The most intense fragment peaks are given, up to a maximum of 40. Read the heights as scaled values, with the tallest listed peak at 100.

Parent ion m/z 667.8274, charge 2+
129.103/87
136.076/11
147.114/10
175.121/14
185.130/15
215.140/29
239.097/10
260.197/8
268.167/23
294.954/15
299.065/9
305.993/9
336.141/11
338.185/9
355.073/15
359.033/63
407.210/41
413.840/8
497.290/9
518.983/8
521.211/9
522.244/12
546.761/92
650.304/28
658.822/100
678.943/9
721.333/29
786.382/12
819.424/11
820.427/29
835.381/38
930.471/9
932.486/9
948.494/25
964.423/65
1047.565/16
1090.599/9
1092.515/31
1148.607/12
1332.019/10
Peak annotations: 175.121 y1, 407.210 y3, 522.244 y4, 650.304 y5, 721.333 y6, 835.381 y7, 964.423 y8, 1092.515 y9, 546.761 y9(2+), 215.140 a2, 658.822 prec-H2O(2+)
Match: EIKENAQDTMR
Assignment confidence: very high
Modified residues: none; Bonds covered: 8 of 10; Neutral mass: 1333.640 Da; Order taken from the database: E1-I2, T9-M10

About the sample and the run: Material from Homo sapiens was analysed. Fragmented using HCD.